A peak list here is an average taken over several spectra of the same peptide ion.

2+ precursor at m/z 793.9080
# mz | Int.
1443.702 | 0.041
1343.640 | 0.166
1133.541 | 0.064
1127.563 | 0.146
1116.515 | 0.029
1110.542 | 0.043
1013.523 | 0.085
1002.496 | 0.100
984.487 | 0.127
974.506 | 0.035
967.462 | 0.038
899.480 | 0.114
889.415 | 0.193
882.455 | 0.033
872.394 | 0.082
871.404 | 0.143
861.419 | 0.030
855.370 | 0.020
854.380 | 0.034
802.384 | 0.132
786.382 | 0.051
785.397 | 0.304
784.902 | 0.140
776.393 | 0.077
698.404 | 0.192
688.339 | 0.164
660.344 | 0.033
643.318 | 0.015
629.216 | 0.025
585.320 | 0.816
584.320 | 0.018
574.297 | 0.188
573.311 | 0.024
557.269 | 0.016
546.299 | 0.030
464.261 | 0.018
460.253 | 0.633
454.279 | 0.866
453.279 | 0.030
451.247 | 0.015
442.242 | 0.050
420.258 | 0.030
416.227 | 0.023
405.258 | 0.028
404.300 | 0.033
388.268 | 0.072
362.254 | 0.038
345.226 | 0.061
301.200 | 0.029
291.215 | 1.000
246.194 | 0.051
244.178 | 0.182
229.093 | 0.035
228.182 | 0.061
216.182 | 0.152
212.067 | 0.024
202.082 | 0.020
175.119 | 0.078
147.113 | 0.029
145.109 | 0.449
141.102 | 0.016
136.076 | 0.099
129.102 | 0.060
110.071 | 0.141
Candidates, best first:
#1 (+144.10)-VTDNNNSIMYK(+144.10), 99%
Mods: an iTRAQ 4-plex tag on the N-terminus and an iTRAQ 4-plex tag on K11; Molecular formula: C62[13C]6H111N17[15N]2O22S; Theoretical neutral mass: 1585.8014 Da; Intensity explained: 86%; Backbone bonds with an ion: 10 of 10; Order taken from the database: none
Peak identities: 291.22 [y1 +K(+144.10)] | 454.28 [y2 +Y] | 585.32 [y3 +M] | 698.40 [y4 +I] | 899.48 [y6 +NS] | 1013.52 [y7 +N] | 1127.56 [y8 +N] | 1343.64 [y10 +TD] | 244.18 [b1 +(+144.10)-V] | 345.23 [b2 +T] | 460.25 [b3 +D] | 574.30 [b4 +N] | 688.34 [b5 +N] | 802.38 [b6 +N] | 889.42 [b7 +S] | 1002.50 [b8 +I] | 1133.54 [b9 +M] | 882.46 [y6-NH3] | 1110.54 [y8-NH3] | 442.24 [b3-H2O] | 557.27 [b4-NH3] | 871.40 [b7-H2O] | 872.39 [b7-NH3] | 984.49 [b8-H2O] | 1116.52 [b9-NH3] | 216.18 [a1] | 546.30 [a4] | 660.34 [a5] | 861.42 [a7] | 974.51 [a8] | 784.90 [precursor-H2O++] | 785.40 [precursor-NH3++] | 202.08 [internal-NS] | 229.09 [internal-NN] | 136.08 [Y immonium] | 145.11 [cleaved tag]

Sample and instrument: The sample was taken from Plasmodium falciparum. Peptides were fragmented with HCD.